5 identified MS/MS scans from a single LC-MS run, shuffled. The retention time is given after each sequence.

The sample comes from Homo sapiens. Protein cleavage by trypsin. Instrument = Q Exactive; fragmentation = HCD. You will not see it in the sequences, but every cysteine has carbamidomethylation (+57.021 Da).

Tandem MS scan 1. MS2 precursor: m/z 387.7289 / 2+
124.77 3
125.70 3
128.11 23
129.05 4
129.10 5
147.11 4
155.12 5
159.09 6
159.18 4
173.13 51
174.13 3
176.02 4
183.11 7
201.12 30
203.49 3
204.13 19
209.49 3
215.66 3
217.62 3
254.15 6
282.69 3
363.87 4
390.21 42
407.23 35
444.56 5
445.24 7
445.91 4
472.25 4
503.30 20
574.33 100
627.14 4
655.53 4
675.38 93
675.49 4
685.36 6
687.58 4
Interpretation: VTALWGK (high, 99%)
Fragment matches: 147.11 y1, 204.13 y2, 390.21 y3, 503.30 y4, 574.33 y5, 675.38 y6, 201.12 b2, 129.10 y1-H2O, 183.11 b2-H2O, 254.15 b3-H2O, 173.13 a2, 472.25 TALW internal, 159.09 imm W
Recorded at 42.8 min

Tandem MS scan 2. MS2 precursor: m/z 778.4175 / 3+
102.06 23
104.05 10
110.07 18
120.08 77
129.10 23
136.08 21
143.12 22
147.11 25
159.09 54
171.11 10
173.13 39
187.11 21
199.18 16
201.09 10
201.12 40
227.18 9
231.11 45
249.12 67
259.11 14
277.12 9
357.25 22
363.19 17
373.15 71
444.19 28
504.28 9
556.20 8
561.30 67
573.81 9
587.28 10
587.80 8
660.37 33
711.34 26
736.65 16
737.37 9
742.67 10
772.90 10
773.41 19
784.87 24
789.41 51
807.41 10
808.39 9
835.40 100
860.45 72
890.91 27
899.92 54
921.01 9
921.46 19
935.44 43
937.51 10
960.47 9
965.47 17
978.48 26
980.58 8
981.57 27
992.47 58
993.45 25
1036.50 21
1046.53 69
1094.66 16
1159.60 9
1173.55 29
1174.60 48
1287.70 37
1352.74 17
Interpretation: EEEHLGILGPVIWAEVGDTIR (high, 99%)
Fragment matches: 504.28 y4, 561.30 y5, 660.37 y6, 789.41 y7, 860.45 y8, 1046.53 y9, 1159.60 y10, 808.39 b7, 921.46 b8, 978.48 b9, 1174.60 b11, 587.80 b11++, 1287.70 b12, 772.90 b14++, 960.47 b9-H2O, 102.06 a1, 110.07 imm H, 159.09 imm W
Recorded at 92.6 min

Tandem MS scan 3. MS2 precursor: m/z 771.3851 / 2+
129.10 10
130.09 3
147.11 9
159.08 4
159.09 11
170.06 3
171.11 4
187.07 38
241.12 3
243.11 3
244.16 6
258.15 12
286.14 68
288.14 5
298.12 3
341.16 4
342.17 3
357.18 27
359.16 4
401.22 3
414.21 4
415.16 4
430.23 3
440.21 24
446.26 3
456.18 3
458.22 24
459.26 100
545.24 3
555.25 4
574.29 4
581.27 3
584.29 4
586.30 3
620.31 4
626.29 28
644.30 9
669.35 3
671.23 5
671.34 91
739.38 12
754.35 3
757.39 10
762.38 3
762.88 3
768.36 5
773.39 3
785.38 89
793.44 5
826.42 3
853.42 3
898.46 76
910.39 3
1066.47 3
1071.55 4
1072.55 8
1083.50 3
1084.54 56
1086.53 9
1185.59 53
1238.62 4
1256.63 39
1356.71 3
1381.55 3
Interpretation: DAVATWLNPDPSQK (high, 99%)
Fragment matches: 147.11 y1, 459.26 y4, 574.29 y5, 671.34 y6, 785.38 y7, 898.46 y8, 1084.54 y9, 1185.59 y10, 1256.63 y11, 187.07 b2, 286.14 b3, 357.18 b4, 458.22 b5, 644.30 b6, 757.39 b7, 129.10 y1-H2O, 130.09 y1-NH3, 768.36 y7-NH3, 584.29 y10-H2O++, 1238.62 y11-H2O, 669.35 y12-H2O++, 440.21 b5-H2O, 626.29 b6-H2O, 739.38 b7-H2O, 853.42 b8-H2O, 159.08 a2, 258.15 a3, 430.23 a5, 762.38 precursor-H2O++, 762.88 precursor-NH3++, 171.11 AV internal, 288.14 TW internal, 401.22 TWL internal, 414.21 WLN internal, 159.09 imm W
Recorded at 66.0 min

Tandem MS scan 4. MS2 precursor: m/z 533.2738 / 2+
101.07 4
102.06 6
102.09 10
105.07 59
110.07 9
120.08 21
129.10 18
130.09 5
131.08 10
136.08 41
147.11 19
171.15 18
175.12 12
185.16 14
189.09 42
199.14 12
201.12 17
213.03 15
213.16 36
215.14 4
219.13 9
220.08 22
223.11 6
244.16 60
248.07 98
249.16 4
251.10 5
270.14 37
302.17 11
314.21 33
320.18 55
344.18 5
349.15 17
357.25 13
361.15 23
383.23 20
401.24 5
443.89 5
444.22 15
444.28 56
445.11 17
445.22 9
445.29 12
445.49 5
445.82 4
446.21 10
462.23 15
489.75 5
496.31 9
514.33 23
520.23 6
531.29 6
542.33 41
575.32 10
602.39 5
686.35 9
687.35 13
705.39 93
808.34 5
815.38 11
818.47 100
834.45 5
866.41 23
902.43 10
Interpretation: SCLYGQLPK (high, 99%)
Fragment matches: 147.11 y1, 244.16 y2, 357.25 y3, 542.33 y5, 705.39 y6, 818.47 y7, 489.75 y8++, 248.07 b2, 361.15 b3, 129.10 y1-H2O, 130.09 y1-NH3, 220.08 a2, 349.15 YGQ internal, 462.23 LYGQ internal, 101.07 imm Q, 136.08 imm Y
Recorded at 46.9 min

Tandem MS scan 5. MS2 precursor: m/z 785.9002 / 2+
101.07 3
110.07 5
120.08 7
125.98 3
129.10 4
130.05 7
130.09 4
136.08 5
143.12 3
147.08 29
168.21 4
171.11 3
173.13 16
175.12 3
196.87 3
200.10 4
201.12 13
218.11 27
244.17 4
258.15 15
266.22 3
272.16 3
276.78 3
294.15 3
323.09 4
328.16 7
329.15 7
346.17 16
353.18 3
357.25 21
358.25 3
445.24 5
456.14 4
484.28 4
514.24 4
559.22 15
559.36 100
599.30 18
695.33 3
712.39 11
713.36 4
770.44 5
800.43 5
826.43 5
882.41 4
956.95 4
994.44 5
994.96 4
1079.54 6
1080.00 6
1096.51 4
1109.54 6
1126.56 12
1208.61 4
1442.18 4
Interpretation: LDLQEINNWVQAQ (high, 99%)
Fragment matches: 147.08 y1, 218.11 y2, 346.17 y3, 445.24 y4, 599.30 b5, 712.39 b6, 826.43 b7, 1126.56 b9, 130.05 y1-NH3, 200.10 y2-H2O, 328.16 y3-H2O, 329.15 y3-NH3, 1208.61 b10-NH3, 201.12 a2, 484.28 LQEI internal, 514.24 NNWV internal, 101.07 imm Q
Recorded at 90.6 min